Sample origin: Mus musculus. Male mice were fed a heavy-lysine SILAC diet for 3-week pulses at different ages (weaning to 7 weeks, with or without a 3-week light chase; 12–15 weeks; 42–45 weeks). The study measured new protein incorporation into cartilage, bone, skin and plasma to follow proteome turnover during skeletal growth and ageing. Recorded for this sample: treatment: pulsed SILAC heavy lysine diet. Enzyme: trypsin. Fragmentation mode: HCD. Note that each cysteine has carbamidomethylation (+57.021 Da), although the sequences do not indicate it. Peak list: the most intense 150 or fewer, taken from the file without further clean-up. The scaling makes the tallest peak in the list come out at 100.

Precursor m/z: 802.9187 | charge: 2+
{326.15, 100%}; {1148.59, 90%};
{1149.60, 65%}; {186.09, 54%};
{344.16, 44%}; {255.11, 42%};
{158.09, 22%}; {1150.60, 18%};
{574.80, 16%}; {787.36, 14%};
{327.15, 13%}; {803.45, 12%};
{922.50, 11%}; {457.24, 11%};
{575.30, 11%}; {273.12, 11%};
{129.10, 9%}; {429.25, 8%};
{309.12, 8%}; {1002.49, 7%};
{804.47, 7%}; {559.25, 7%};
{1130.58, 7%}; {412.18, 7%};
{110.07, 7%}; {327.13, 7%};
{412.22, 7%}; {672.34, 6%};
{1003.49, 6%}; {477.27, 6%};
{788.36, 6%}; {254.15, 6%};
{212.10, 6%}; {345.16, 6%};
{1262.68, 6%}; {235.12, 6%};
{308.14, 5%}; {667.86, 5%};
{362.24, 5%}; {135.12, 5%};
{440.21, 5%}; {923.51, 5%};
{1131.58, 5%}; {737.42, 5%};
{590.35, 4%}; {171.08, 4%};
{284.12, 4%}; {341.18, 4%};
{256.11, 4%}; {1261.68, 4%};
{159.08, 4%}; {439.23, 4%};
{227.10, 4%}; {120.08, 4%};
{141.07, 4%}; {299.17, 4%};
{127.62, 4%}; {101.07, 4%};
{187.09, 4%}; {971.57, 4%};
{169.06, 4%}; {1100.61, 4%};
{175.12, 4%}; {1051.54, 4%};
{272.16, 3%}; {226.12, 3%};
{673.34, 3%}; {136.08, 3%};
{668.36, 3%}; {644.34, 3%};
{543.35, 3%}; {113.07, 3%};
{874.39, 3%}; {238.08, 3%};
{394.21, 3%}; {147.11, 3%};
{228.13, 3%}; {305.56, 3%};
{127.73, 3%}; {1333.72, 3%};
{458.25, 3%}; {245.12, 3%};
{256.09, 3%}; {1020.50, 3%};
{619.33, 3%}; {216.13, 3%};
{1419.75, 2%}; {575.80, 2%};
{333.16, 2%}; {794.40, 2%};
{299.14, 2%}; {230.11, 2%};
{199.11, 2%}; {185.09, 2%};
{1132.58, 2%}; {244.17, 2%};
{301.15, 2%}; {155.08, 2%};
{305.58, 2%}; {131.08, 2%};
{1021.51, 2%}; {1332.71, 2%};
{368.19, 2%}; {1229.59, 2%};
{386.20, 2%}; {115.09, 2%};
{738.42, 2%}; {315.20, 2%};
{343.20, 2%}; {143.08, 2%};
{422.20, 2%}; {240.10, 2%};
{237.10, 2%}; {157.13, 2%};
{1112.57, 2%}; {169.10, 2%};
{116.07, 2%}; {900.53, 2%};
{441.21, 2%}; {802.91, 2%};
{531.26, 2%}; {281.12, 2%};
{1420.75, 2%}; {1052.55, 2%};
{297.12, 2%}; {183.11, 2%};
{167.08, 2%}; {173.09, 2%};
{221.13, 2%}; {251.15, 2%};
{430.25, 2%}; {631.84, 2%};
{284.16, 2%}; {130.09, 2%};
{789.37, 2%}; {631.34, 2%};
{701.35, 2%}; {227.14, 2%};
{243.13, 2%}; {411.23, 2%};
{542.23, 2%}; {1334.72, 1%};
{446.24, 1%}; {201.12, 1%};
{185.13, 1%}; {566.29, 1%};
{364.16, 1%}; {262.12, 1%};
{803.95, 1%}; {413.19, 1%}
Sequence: NASAIPEGQFIDSKK [secure, 99%]
Theoretical neutral mass: 1603.8206 Da
Mass error: +1.4 ppm
Share of listed intensity explained: 75%
Bond coverage: 11 of 14
Neutral mass: 1603.823 Da
Specificity: one end was not made by the enzyme
Fragment ions: imm Q 101.07; imm F 120.08; y1-H2O 129.10; y1-NH3 130.09; AS-CO internal 131.08; AS-H2O internal 141.07; y1 147.11; AI-CO internal 157.13; a2 158.09; AS internal 159.08; b2-NH3 169.06; AI internal 185.13; b2 186.09; b2 M+1 187.09; PE-CO internal 199.11; ASA-H2O internal 212.10; SK internal 216.13; PE internal 227.10; ASA internal 230.11; a3 245.12; SAI-H2O internal 254.15; b3-H2O 255.11; b3-NH3 256.09; b3-H2O M+1 256.11; SAI internal 272.16; b3 273.12; PEG internal 284.12; b4-H2O 326.15; b4-NH3 327.13; b4-H2O M+1 327.15; GQF internal 333.16; ASAI internal 343.20; b4 344.16; b4 M+1 345.16; y3 362.24; PEGQ internal 412.18; PEGQ internal M+1 413.19; a5 429.25; a5 M+1 430.25; b5-H2O 439.23; b5-NH3 440.21; b5-NH3 M+1 441.21; GQFI internal 446.24; b5 457.24; b5 M+1 458.25; y4 477.27; PEGQF internal 559.25; y10++ 574.80; y10++ M+1 575.30; y10++ M+2 575.80; y5 590.35; y11++ 631.34; y11++ M+1 631.84; PEGQFI internal 672.34; PEGQFI internal M+1 673.34; y6 737.42; y6 M+1 738.42; prec-NH3++ 794.40; y8 922.50; y8 M+1 923.51; y9 1051.54; y9 M+1 1052.55; y10-H2O 1130.58; y10-H2O M+1 1131.58; y10-H2O M+2 1132.58; y10 1148.59; y10 M+1 1149.60; y10 M+2 1150.60; y11 1261.68; y11 M+1 1262.68; y12 1332.71; y12 M+1 1333.72; y12 M+2 1334.72; y13 1419.75; y13 M+1 1420.75